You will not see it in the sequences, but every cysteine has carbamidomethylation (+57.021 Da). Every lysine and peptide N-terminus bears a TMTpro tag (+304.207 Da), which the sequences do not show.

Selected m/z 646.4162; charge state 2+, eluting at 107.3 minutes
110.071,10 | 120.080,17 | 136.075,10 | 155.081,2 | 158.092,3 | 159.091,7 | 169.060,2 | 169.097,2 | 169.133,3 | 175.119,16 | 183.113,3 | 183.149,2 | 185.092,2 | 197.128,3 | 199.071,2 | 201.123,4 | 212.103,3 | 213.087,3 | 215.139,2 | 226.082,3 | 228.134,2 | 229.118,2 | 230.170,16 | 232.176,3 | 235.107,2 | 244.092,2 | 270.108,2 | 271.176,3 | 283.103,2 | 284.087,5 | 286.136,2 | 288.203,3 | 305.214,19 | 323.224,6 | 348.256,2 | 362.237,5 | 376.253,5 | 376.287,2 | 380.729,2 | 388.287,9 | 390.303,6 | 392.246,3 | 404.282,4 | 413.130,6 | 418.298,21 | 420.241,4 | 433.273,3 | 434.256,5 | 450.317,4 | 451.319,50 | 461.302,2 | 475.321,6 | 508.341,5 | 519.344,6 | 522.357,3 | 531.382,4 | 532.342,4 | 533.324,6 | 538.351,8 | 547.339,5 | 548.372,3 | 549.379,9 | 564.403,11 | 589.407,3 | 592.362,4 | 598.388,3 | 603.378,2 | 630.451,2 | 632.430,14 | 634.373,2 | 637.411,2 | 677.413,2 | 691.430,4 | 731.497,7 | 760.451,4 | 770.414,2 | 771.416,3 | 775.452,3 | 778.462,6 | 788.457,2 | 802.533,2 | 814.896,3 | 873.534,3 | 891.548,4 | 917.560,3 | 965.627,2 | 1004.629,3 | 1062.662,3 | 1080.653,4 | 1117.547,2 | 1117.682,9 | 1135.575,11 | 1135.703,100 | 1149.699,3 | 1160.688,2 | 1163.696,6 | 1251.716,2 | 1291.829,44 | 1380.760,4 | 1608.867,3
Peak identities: {"1291.829": "precursor", "305.214": "cleaved tag", "175.119": "y1", "778.462": "b5", "592.362": "b3", "891.548": "b6", "760.451": "b5-H2O", "691.430": "b4", "1004.629": "b7", "271.176": "y2-NH3", "158.092": "y1-NH3", "873.534": "b6-H2O", "392.246": "b1", "288.203": "y2", "637.411": "precursor-H2O++"}
Likeliest peptide: STVVSLLLR (90%)
Modifications: only the fixed ones | Calculated mass: 1290.8196 Da | Intensity explained: 19% | Bonds covered: 7 of 8 | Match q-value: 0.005 | Protein: ATP-binding cassette sub-family B member 10, mitochondrial (Abcb10, Q9JI39) | Protein positions: 499-507 | Measured neutral mass: 1290.818 Da | Stretches of unproven order: T2-V3

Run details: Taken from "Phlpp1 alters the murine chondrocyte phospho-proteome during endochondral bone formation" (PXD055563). The sample was obtained from Mus musculus. Sample conditions: material: chondrocytes; extract: total protein (unenriched); fraction: 10. Proteins were digested with trypsin. Data were collected on Orbitrap Fusion Lumos.